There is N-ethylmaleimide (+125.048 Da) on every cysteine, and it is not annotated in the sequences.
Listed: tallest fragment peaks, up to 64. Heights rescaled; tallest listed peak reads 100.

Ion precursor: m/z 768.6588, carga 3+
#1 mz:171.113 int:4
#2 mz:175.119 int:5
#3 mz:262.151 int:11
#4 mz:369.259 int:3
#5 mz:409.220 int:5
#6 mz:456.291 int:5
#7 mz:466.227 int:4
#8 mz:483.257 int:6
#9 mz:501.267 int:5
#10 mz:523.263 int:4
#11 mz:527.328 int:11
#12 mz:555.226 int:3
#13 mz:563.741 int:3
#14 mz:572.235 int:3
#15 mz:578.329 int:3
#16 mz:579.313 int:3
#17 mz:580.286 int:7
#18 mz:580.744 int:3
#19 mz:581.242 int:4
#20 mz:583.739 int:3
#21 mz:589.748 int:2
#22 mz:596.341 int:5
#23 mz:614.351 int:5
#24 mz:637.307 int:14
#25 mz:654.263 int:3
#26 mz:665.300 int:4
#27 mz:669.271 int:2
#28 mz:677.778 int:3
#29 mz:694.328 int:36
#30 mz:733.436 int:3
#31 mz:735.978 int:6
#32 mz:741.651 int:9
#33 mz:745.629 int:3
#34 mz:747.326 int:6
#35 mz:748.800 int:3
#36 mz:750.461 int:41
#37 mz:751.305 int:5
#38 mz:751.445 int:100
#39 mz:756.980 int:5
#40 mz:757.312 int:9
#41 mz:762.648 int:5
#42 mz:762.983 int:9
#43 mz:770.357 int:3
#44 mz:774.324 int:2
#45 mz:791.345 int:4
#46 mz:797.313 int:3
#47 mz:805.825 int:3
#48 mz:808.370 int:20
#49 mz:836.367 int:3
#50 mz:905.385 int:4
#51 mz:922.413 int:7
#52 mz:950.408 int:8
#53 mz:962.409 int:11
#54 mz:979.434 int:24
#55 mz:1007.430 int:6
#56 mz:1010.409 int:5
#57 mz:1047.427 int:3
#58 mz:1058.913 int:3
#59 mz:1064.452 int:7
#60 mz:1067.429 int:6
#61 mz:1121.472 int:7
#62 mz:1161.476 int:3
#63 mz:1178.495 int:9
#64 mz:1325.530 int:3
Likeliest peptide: GLNGGEHGGGNGGGGM[Oxidation]GNNGGGNFSR, 0.99
Modified residues: oxidation on M16
Calculated mass: 2302.9482 Da
Precursor mass error: +2.8 ppm
Intensity explained: 54%
Cleavages seen: 19 of 25
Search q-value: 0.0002
From protein: Glorund, isoform D (glo, A0ACD4DAT6)
Residues: 559-584
Organism: Drosophila melanogaster
Precursor neutral mass: 2302.955 Da
Fragment matches: 171.113 (b2+), 175.119 (y1+), 262.151 (y2+), 409.220 (y3+), 523.263 (y4+), 555.226 (y11-NH3++), 563.741 (y11++), 580.286 (y5+), 580.744 (b15-H2O++), 581.242 (b15-NH3++), 583.739 (y12-NH3++), 589.748 (b15++), 637.307 (y6+), 654.263 (b16-H2O++), 665.300 (b7+), 669.271 (y15-NH3++), 677.778 (y15++), 694.328 (y7+), 747.326 (precursor-CH4SO+++), 748.800 (b18++), 762.648 (precursor-H2O+++), 762.983 (precursor-NH3+++), 791.345 (y8-NH3+), 797.313 (b19-NH3++), 805.825 (b19++), 808.370 (y8+), 836.367 (b10+), 905.385 (y9-NH3+), 922.413 (y9+), 950.408 (b11+), 962.409 (y10-NH3+), 979.434 (y10+), 1007.430 (b12+), 1010.409 (y23++), 1047.427 (b13-NH3+), 1058.913 (y24-NH3++), 1064.452 (b13+), 1067.429 (y24++), 1121.472 (b14+), 1161.476 (b15-NH3+), 1178.495 (b15+), 1325.530 (b16+)

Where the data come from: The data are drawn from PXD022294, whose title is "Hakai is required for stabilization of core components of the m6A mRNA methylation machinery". The biological source of the sample is Drosophila melanogaster. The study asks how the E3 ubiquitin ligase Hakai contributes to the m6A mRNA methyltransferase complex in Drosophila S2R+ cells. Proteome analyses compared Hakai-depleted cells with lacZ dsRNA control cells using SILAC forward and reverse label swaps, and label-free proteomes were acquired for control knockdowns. Conditions of this sample: strain: S2R+; material: cells; silac mix: Hakai knockdown (heavy) vs lacZ control knockdown (light), forward. Protease used: trypsin. Run on Q Exactive Plus, fragmented with HCD.